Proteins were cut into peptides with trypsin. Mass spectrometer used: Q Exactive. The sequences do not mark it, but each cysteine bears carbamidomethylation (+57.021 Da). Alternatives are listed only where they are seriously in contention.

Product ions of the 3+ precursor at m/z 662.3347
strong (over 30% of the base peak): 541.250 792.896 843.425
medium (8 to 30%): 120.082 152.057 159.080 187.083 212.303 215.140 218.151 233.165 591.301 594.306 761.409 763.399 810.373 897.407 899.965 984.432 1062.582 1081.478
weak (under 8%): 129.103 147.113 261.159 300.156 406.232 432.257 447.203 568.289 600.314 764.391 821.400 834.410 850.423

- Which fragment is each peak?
  y(16)++ at 843.425, y(15)++ at 792.896, a(2) at 159.080, internal-IT at 215.140, y(17)++ at 899.965, y(8) at 763.399, y(2) at 218.151, y(1)-H2O at 129.103, b(3) at 300.156, y(1) at 147.113, y(14)++ at 764.391, y(9) at 850.423, y(4) at 406.232, y(16)-H2O++ at 834.410, y(17)+++ at 600.314, b(10)++ at 568.289

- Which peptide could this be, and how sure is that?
  DAITGHRPTWSTAANSTAK [99%]